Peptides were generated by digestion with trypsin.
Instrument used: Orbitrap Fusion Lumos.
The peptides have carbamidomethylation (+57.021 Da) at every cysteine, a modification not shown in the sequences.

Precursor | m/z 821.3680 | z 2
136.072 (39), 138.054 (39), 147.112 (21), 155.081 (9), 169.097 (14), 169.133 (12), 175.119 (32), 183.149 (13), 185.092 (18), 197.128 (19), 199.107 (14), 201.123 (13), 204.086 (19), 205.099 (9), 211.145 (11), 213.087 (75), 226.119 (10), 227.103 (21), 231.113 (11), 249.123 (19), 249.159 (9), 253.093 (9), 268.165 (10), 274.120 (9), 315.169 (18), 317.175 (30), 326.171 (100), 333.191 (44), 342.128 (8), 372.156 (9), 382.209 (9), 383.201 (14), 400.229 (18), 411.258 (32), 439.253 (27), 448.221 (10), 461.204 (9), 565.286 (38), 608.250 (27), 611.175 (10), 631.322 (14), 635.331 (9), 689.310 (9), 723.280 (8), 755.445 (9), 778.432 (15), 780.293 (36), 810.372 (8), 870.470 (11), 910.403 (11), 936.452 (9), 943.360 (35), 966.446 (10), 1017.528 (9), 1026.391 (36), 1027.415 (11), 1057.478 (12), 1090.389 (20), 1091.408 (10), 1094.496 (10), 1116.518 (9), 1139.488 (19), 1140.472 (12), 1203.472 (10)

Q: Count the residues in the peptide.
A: 13 residues long.

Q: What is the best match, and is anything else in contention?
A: IPDLIM(+15.99)YGDCDWK, probability 99%

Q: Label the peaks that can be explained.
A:
326.17 → b3
333.19 → y2
1026.39 → y8-CH4SO
780.29 → y6
943.36 → y7
411.26 → a4
439.25 → b4
608.25 → y4
147.11 → y1
1090.39 → y8
1139.49 → y9-CH4SO
183.15 → a2
211.15 → b2
448.22 → y3
1203.47 → y9
723.28 → y5